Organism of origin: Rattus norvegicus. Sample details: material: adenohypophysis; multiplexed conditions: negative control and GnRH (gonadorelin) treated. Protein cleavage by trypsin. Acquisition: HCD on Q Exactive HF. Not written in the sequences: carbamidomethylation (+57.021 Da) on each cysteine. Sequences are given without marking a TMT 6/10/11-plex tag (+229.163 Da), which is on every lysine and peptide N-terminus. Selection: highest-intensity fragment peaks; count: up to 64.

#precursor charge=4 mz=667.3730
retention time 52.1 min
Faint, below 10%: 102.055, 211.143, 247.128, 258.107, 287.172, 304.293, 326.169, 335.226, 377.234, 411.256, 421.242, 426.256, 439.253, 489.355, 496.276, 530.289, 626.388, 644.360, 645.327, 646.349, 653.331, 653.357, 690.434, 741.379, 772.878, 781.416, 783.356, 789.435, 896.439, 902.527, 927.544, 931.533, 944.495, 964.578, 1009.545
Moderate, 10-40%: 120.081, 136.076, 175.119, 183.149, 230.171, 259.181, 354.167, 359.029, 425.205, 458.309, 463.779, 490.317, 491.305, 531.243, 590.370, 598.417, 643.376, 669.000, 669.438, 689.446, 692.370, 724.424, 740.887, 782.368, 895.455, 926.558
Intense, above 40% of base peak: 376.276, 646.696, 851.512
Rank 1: HYLPLSSILNTLDVM[Oxidation]AYNK (90%)
Theoretical neutral mass: 2665.4555 Da; Precursor error: +2.8 ppm; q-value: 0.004; Source protein: Beta-hexosaminidase subunit alpha (Hexa, Q641X3); Observed mass: 2665.463 Da; Order taken from the database: H1-Y2, P4-M15, A16-Y17
Interpreted peaks:
- y1, 376.276
- y2, 490.317
- y4, 724.424
- b2, 530.289
- b3, 643.376
- imm(Y), 136.076
- tag ion, 230.171